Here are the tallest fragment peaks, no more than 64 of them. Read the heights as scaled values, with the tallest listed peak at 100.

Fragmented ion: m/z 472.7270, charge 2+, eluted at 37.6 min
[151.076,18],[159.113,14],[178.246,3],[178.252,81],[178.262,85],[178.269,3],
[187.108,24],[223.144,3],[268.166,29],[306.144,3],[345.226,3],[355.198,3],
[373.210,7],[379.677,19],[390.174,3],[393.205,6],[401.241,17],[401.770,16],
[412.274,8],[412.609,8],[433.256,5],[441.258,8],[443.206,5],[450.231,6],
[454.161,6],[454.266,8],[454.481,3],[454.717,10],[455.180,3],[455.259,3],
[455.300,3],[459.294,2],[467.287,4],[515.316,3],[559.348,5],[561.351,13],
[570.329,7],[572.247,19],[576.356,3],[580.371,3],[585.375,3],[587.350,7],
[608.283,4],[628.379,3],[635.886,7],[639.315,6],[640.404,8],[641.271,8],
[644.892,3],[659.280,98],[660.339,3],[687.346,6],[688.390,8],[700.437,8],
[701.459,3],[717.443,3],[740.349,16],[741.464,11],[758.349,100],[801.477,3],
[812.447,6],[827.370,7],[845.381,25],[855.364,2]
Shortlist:
1) VSVSEHTW [very high]
Molecular formula: C42H61N11O14 | Theoretical neutral mass: 943.4399 Da | Explained intensity: 45% | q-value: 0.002 | Source protein: Ankyrin-1 (ANK1, P16157)
Fragment annotation:
[151.076,18] (?),[159.113,14] (a2),[178.246,3] (?),[178.252,81] (?),[178.262,85] (?),[178.269,3] (?),
[187.108,24] (b2),[223.144,3] (?),[268.166,29] (b3-H2O),[306.144,3] (y2),[345.226,3] (?),[355.198,3] (b4-H2O),
[373.210,7] (b4),[379.677,19] (y6++),[390.174,3] (?),[393.205,6] (?),[401.241,17] (?),[401.770,16] (?),
[412.274,8] (?),[412.609,8] (?),[433.256,5] (?),[441.258,8] (?),[443.206,5] (y3),[450.231,6] (?),
[454.161,6] (?),[454.266,8] (?),[454.481,3] (?),[454.717,10] (?),[455.180,3] (?),[455.259,3] (?),
[455.300,3] (?),[459.294,2] (?),[467.287,4] (?),[515.316,3] (?),[559.348,5] (?),[561.351,13] (?),
[570.329,7] (?),[572.247,19] (y4),[576.356,3] (?),[580.371,3] (?),[585.375,3] (?),[587.350,7] (?),
[608.283,4] (?),[628.379,3] (?),[635.886,7] (?),[639.315,6] (b6),[640.404,8] (?),[641.271,8] (y5-H2O),
[644.892,3] (?),[659.280,98] (y5),[660.339,3] (?),[687.346,6] (?),[688.390,8] (?),[700.437,8] (?),
[701.459,3] (?),[717.443,3] (?),[740.349,16] (?),[741.464,11] (?),[758.349,100] (y6),[801.477,3] (?),
[812.447,6] (?),[827.370,7] (y7-H2O),[845.381,25] (y7),[855.364,2] (?)

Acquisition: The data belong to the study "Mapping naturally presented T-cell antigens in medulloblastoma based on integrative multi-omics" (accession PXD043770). Sampled organism(s): Homo sapiens. The sample: material: brain tumor tissue; clinical group: medulloblastoma; extract: HLA class I immunoprecipitation (W6/32). There was no protease digestion in this experiment. Which instrument and fragmentation? Orbitrap Fusion Lumos and CID.